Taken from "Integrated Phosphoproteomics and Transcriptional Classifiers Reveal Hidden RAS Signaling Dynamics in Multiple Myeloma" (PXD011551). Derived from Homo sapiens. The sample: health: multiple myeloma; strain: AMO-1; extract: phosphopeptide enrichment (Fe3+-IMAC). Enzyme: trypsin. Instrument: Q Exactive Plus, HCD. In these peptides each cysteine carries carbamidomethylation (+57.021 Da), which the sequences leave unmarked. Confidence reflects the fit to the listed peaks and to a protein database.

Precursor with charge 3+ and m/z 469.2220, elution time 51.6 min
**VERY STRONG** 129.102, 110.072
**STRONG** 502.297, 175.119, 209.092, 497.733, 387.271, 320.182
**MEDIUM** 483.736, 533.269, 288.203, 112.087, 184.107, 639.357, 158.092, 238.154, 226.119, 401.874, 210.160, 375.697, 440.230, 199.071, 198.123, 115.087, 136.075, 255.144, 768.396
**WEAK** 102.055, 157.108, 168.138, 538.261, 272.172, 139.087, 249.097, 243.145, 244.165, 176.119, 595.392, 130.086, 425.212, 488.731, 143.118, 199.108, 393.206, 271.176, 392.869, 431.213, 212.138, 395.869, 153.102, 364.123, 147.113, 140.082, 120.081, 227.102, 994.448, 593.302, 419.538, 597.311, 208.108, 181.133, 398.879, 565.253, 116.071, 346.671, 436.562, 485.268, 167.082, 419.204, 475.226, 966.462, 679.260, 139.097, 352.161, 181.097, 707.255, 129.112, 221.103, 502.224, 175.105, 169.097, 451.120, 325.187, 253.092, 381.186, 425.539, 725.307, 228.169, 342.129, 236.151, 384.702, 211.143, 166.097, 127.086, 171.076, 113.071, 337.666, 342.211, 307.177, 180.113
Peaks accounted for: 102.055 [imm(E)] | 110.072 [imm(H)] | 112.087 [imm(R-NH3)] | 113.071 [b2-H2O++] | 129.112 [imm(R)] | 157.108 [y1-H2O] | 158.092 [y1-NH3] | 175.119 [y1] | 226.119 [b2-NH3] | 228.169 [int(KV)] | 243.145 [b2] | 253.092 [int(HD)] | 271.176 [y2-NH3] | 288.203 [y2] | 320.182 [y5++] | 325.187 [b3-NH3] | 342.211 [b3] | 352.161 [int(HDV)] | 375.697 [y6-H2O++] | 384.702 [y6++] | 387.271 [y3] | 436.562 [prec-H3PO4+++] | 483.736 [y8-H3PO4++] | 485.268 [y4-NH3] | 502.297 [y4] | 533.269 [y9-H3PO4++] | 597.311 [y10-H3PO4++] | 639.357 [y5] | 768.396 [y6] | 966.462 [y8-H3PO4]
Assignment: NKVS[Phospho]EEHDVLR (secure, 99%)
PTMs: phosphorylation on S4
Error: +3.1 ppm
Intensity explained: 47%
Backbone bonds with an ion: 8 of 10
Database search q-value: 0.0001
Observed mass: 1404.644 Da
Residues the ladder does not order: N1-K2, S4-E5